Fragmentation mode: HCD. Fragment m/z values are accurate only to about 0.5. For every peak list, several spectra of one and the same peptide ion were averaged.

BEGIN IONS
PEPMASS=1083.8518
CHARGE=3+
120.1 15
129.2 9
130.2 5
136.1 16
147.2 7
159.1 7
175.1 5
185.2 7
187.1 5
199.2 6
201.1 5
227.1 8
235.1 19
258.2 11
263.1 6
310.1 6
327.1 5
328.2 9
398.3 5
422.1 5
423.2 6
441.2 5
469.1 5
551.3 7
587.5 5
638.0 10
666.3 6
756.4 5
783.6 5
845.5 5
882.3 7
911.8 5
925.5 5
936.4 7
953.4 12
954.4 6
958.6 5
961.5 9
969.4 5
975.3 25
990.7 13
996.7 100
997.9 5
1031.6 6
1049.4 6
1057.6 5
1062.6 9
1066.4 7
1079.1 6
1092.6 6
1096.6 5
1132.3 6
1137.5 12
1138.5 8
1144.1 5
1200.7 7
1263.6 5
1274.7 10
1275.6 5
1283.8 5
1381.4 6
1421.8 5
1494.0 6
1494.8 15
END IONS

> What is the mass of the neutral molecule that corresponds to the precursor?
The calculation (m/z − 1.00728) × 3 returns 3248.534 Da.

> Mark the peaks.
996.7 y26 3+ | 235.1 a2 | 136.1 Y immonium | 120.1 F immonium | 990.7 y26-H2O 3+ | 1137.5 y10 | 953.4 y8 | 258.2 y2-NH3 | 638.0 y11 2+ | 1274.7 y11 | 129.2 y1-H2O | 1138.5 y10 M+1 | 936.4 y8-NH3 | 147.2 y1 | 1200.7 y21 2+ | 882.3 y7 | 551.3 y4 | 1066.4 y9 | 1381.4 y24 2+ | 263.1 b2 | 1132.3 y20 2+ | 1092.6 b19 2+ | 954.4 y8 M+1 | 666.3 y5 | 1049.4 y9-NH3 | 422.1 y3 | 1096.6 y19 2+ | 1421.8 y12 | 1275.6 y11 M+1 | 969.4 b8-H2O

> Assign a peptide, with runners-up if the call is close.
1. YVPETLM[+15.9949]HALTELENAFHALATDDEFQK, probability 0.99

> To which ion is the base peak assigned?
The annotation at m/z 996.7 is y26 3+, which stands for the last 26 residues (PETLMHALTELENAFHALATDDEFQK), charge 3+.

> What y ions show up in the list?
y1, y3, y4, y5, y7, y8, y9, y10, y11, y12, y19, y20, y21, y24 and y26.

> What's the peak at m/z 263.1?
At m/z 263.1: b2, corresponding to the first 2 residues (YV), charge 1+.